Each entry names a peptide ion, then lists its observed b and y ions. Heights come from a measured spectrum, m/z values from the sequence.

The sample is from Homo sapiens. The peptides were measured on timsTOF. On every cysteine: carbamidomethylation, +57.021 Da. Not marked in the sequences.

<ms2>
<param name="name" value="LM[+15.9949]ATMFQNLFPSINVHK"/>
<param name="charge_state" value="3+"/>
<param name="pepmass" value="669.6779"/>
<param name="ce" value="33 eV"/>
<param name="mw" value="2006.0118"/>
<mzs>261.127 332.164 383.240 397.730 433.212 497.283 564.252 610.367 697.399 711.320 722.391 794.452 839.379 941.520 953.422 1066.506</mzs>
<intensities>42 71 60 88 58 45 75 26 65 59 72 100 69 28 74 9</intensities>
<label>"b2" "b3" "y3" "y7^2" "b4" "y4" "b5" "y5" "y6" "b6" "y12^2" "y7" "b7" "y8" "b8" "b9"</label>
</ms2>

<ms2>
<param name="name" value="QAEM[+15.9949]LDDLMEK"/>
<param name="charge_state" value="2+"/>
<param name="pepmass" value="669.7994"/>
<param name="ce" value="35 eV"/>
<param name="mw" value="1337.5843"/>
<mzs>276.155 407.196 476.181 520.280 635.307 750.334 819.319 863.418 1010.453 1063.443 1139.496</mzs>
<intensities>81 66 44 100 92 73 34 76 36 20 40</intensities>
<label>"y2" "y3" "b4" "y4" "y5" "y6" "b7" "y7" "y8" "b9" "y9"</label>
</ms2>

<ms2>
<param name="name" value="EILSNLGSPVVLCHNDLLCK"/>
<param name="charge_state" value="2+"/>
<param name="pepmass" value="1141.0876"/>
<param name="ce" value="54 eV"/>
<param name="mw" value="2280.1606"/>
<mzs>243.134 356.218 420.228 533.312 557.293 670.377 727.398 762.381 814.430 899.440 1059.471 1109.620 1172.555 1271.624</mzs>
<intensities>40 59 100 31 59 26 24 81 72 27 43 20 20 20</intensities>
<label>"b2" "b3" "y3" "y4" "b5" "b6" "b7" "y6" "b8" "y7" "y8" "b11" "y9" "y10"</label>
</ms2>

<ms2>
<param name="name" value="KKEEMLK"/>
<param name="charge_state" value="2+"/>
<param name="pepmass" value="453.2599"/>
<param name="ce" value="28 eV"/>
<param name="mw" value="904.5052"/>
<mzs>257.197 260.197 386.240 391.237 515.282 520.280 646.323 649.323 759.407 777.417</mzs>
<intensities>56 39 76 40 49 74 26 81 100 82</intensities>
<label>"b2" "y2" "b3" "y3" "b4" "y4" "b5" "y5" "b6" "y6"</label>
</ms2>

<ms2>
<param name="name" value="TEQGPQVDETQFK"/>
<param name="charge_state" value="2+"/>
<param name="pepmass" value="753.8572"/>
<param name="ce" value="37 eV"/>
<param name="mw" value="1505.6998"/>
<mzs>294.181 359.156 416.178 422.240 513.230 523.287 641.289 652.330 740.357 767.357 855.384 866.425 984.427 994.484 1085.475 1091.537 1148.558 1213.533 1276.617 1360.602</mzs>
<intensities>16 53 31 15 11 36 16 7 11 100 4 30 3 13 2 23 36 8 28 15</intensities>
<label>"y2" "b3" "b4" "y3" "b5" "y4" "b6" "y5" "b7" "y6" "b8" "y7" "b9" "y8" "b10" "y9" "y10" "b11" "y11" "b12"</label>
</ms2>

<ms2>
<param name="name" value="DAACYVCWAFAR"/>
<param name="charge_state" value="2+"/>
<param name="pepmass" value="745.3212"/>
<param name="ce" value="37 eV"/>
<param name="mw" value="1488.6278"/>
<mzs>258.108 393.224 418.139 464.262 581.202 650.341 680.271 810.372 840.302 909.440 1026.381 1072.503 1097.418 1232.534 1244.486 1303.571</mzs>
<intensities>24 32 68 44 66 30 22 100 17 19 17 27 13 39 13 17</intensities>
<label>"b3" "y3" "b4" "y4" "b5" "y5" "b6" "y6" "b7" "y7" "b8" "y8" "b9" "y9" "b10" "y10"</label>
</ms2>

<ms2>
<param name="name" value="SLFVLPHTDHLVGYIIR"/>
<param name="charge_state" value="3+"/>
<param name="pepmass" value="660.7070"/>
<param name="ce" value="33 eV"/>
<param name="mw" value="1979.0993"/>
<mzs>348.192 401.287 447.260 564.350 593.833 621.372 662.362 708.885 710.888 720.440 767.430 816.965 833.524 890.499 970.583 1085.610 1186.658</mzs>
<intensities>67 47 76 49 76 59 70 62 59 76 61 100 40 95 35 51 29</intensities>
<label>"b3" "y3" "b4" "y4" "y10^2" "y5" "y11^2" "b13^2" "y12^2" "y6" "y13^2" "y14^2" "y7" "y15^2" "y8" "y9" "y10"</label>
</ms2>

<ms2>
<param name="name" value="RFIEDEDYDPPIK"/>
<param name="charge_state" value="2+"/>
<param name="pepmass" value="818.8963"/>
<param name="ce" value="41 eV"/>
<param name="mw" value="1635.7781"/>
<mzs>357.250 417.261 454.302 546.303 661.330 732.393 790.373 905.400 1183.490 1220.532 1280.543</mzs>
<intensities>38 26 100 23 81 26 27 31 30 69 18</intensities>
<label>"y3" "b3" "y4" "b4" "b5" "y6" "b6" "b7" "b9" "y10" "b10"</label>
</ms2>

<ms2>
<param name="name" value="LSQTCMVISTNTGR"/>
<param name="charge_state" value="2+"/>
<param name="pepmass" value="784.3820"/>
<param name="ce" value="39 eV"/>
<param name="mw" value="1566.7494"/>
<mzs>333.188 447.231 548.279 635.311 721.301 748.395 820.369 847.463 933.453 978.504 1138.534 1239.582</mzs>
<intensities>54 78 13 100 39 86 15 52 37 6 35 49</intensities>
<label>"y3" "y4" "y5" "y6" "b6" "y7" "b7" "y8" "b8" "y9" "y10" "y11"</label>
</ms2>

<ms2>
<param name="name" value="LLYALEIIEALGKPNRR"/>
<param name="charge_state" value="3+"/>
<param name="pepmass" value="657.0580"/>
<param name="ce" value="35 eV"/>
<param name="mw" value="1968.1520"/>
<mzs>420.762 445.263 577.344 698.407 754.949 790.468 871.999 928.541 1058.613 1266.764</mzs>
<intensities>75 74 85 25 74 41 100 84 36 47</intensities>
<label>"y7^2" "y3" "y10^2" "y12^2" "y13^2" "y14^2" "y15^2" "y16^2" "b9" "y11"</label>
</ms2>

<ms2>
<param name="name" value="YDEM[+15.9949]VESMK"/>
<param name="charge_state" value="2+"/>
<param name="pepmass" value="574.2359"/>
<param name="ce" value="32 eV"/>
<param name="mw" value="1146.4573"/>
<mzs>279.098 365.185 408.140 494.228 555.176 593.296 740.332 869.374 870.319 984.401</mzs>
<intensities>100 63 48 67 32 57 53 86 11 92</intensities>
<label>"b2" "y3" "b3" "y4" "b4" "y5" "y6" "y7" "b7" "y8"</label>
</ms2>